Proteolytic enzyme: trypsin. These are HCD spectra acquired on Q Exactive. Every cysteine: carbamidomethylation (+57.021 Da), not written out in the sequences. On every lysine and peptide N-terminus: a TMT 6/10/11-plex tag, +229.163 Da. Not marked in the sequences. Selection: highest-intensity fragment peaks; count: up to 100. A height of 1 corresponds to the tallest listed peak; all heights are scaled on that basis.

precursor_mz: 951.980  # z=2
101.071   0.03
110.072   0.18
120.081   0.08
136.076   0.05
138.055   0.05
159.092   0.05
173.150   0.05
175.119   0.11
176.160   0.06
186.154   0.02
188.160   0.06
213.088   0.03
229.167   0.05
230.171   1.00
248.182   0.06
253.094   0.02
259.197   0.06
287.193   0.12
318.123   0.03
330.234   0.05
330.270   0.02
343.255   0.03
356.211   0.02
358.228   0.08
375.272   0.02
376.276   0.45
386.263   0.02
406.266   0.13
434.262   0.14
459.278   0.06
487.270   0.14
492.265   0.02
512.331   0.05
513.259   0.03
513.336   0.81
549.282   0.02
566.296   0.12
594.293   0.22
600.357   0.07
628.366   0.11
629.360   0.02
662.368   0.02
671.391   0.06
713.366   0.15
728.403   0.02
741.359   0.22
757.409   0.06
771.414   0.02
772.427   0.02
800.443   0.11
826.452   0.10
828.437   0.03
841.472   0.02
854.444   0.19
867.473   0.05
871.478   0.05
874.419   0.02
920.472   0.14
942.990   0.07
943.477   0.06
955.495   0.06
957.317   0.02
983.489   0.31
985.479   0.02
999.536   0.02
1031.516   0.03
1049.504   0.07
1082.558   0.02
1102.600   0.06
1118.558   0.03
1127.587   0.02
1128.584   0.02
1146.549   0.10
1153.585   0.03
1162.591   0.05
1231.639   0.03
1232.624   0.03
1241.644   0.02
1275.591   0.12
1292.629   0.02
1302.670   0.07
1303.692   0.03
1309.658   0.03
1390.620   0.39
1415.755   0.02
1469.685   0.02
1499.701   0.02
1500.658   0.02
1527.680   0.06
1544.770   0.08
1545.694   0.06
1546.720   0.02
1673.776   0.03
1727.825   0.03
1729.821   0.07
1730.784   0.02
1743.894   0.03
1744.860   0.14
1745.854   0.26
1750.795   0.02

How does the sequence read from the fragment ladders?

For precursor m/z 951.980 and charge 2+: neutral mass 1901.945 Da.

y series, reading in from the C-terminus, initial value water plus a proton (19.018):
y1 376.276: +357.258 = K(+229.16)
y2 513.336: +137.060 = H
y3 628.366: +115.030 = D
y4 757.409: +129.043 = E
y5 920.472: +163.063 = Y
y6 1049.504: +129.032 = E
y7 1162.591: +113.087 = L/I
y8 1309.658: +147.067 = F
y9 1469.685: +160.027 = C(+57.02)
Intact peptide (MH+) less the final y ion: 433.27 = a gap that may be F + G, after taking off the terminal +229.16 (this step gives no order)

b series, read from the N-terminus, starting from a proton (1.007):
b1 287.193: +286.186 = G with the terminal +229.16
b2 434.262: +147.069 = F
b3 594.293: +160.031 = C(+57.02)
b4 741.359: +147.066 = F
b5 854.444: +113.085 = L/I
b6 983.489: +129.045 = E
b7 1146.549: +163.060 = Y
b8 1275.591: +129.042 = E
b9 1390.620: +115.029 = D
b10 1527.680: +137.060 = H
From the final b ion to the whole peptide (MH+ minus water): 357.26 = K(+229.16)

Record: peptide GFCFLEYEDHK, matched; mass 1901.939 Da, calculated. Telling L from I takes more than these masses.

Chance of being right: 99%
Interpreted peaks: 110.072 [Imm-H]; 120.081 [Imm-F]; 136.076 [Imm-Y]; 230.171 [tag ion]; 253.094 [internal-DH]; 259.197 [a1]; 287.193 [b1]; 376.276 [y1]; 406.266 [a2]; 434.262 [b2]; 513.336 [y2]; 566.296 [a3]; 594.293 [b3]; 628.366 [y3]; 713.366 [a4]; 741.359 [b4]; 757.409 [y4]; 826.452 [a5]; 854.444 [b5]; 920.472 [y5]; 943.477 [prec-17^2]; 955.495 [a6]; 983.489 [b6]; 1031.516 [y6-18]; 1049.504 [y6]; 1118.558 [a7]; 1146.549 [b7]; 1162.591 [y7]; 1275.591 [b8]; 1292.629 [y8-17]; 1309.658 [y8]; 1390.620 [b9]; 1469.685 [y9]; 1527.680 [b10]